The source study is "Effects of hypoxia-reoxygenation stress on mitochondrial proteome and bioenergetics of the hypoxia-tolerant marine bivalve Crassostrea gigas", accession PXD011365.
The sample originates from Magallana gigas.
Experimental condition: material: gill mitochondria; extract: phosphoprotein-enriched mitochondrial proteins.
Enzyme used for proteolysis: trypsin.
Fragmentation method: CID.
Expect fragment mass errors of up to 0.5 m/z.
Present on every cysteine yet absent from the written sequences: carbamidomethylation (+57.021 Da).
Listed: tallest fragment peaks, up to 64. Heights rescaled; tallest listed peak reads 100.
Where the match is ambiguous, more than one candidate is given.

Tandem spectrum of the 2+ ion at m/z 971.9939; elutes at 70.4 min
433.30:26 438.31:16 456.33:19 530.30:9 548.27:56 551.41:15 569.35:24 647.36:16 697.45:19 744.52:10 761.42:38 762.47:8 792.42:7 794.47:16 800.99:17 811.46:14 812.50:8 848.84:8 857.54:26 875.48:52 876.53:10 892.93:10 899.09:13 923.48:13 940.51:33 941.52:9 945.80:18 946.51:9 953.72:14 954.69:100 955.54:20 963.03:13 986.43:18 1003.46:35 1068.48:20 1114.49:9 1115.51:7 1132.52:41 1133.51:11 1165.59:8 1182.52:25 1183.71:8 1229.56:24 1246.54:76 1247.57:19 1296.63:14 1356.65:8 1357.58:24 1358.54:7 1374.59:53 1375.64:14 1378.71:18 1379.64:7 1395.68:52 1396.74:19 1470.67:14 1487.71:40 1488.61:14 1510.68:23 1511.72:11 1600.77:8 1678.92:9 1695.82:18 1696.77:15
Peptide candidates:
1. SAALLLQNEQNNVDGQTK - secure
PTMs: none | Calculated mass: 1941.9756 Da | Intensity explained: 85% | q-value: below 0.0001 | Species: Magallana gigas | Measured neutral mass: 1941.973 Da | Order not fixed by the main ion series: S1-A2, G15-Q16, T17-K18
Fragment assignments: y4 = 433.30, b5-H2O = 438.31, b5 = 456.33, y5-H2O = 530.30, y5 = 548.27, b6-H2O = 551.41, b6 = 569.35, y6 = 647.36, b7 = 697.45, y13^2 = 744.52, y7 = 761.42, y7 M+1 = 762.47, b8-NH3 = 794.47, y14^2 = 800.99, b8 = 811.46, b8 M+1 = 812.50, y15^2 = 857.54, y8 = 875.48, y8 M+1 = 876.53, y16^2 = 892.93, b9-NH3 = 923.48, b9 = 940.51, b9 M+1 = 941.52, precursor-H2O^2 = 963.03, y9-NH3 = 986.43, y9 = 1003.46, b10 = 1068.48, y10-H2O = 1114.49, y10 = 1132.52, y10 M+1 = 1133.51, b11-NH3 = 1165.59, b11 = 1182.52, b11 M+1 = 1183.71, y11-NH3 = 1229.56, y11 = 1246.54, y11 M+1 = 1247.57, b12 = 1296.63, y12-H2O = 1356.65, y12-NH3 = 1357.58, y12-NH3 M+1 = 1358.54, y12 = 1374.59, y12 M+1 = 1375.64, b13-NH3 = 1378.71, b13-NH3 M+1 = 1379.64, b13 = 1395.68, b13 M+1 = 1396.74, y13-NH3 = 1470.67, y13 = 1487.71, y13 M+1 = 1488.61, b14 = 1510.68, b14 M+1 = 1511.72, y14 = 1600.77, b16 = 1695.82, b16 M+1 = 1696.77